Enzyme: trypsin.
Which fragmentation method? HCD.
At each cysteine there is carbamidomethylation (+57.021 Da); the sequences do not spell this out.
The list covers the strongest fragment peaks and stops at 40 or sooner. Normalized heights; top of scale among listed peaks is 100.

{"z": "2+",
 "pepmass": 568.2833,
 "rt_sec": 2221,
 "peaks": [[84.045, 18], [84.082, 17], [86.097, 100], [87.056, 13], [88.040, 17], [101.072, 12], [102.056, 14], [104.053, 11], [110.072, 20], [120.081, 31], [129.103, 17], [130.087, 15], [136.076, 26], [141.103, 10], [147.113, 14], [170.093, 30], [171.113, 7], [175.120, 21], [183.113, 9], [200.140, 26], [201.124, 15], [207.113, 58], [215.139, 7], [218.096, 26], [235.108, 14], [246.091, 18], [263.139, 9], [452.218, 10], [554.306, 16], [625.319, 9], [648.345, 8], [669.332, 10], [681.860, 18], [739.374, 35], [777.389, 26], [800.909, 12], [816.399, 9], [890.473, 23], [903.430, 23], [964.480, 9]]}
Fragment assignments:
263.139: y(2)
648.345: y(5)
777.389: y(6)
890.473: y(7)
246.091: b(2)
87.056: a(1)
218.096: a(2)
84.045: immonium E-H2O
86.097: immonium L/I
101.072: immonium Q
102.056: immonium E
104.053: immonium M
120.081: immonium F
Sequences that fit:
1) NMIEQTRPF, probability 75%
Observed mass: 1134.552 Da